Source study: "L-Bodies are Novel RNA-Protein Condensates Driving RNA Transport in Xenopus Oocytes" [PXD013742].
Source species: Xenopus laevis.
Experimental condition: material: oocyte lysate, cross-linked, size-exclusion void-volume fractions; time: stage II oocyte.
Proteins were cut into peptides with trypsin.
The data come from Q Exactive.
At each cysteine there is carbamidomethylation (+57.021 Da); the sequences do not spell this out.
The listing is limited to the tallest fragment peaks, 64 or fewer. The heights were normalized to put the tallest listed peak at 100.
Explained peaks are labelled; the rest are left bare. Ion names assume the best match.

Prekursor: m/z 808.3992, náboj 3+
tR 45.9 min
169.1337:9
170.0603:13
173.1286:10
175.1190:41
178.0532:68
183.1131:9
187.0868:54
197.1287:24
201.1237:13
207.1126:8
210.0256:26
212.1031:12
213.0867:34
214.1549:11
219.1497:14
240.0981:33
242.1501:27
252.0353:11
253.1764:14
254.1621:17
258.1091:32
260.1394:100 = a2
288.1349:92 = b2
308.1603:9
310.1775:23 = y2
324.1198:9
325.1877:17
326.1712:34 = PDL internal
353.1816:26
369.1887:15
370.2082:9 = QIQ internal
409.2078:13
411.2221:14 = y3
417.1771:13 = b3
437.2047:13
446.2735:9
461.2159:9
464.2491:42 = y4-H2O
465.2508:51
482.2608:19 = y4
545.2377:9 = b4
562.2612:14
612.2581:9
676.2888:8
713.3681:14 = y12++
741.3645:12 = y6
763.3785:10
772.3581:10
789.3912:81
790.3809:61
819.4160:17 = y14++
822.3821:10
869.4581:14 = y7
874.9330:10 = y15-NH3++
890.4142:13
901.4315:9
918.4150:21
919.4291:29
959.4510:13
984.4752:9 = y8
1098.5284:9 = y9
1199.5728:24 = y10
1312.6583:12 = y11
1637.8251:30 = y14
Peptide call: TWEQIQPDLLTNDKCVATYK 0.99
Modified residues: only the fixed ones
Calculated mass: 2422.1839 Da
Mass error: -3.3 ppm
Matched intensity: 35%
Bonds covered: 14 of 19
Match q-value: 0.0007
Observed mass: 2422.176 Da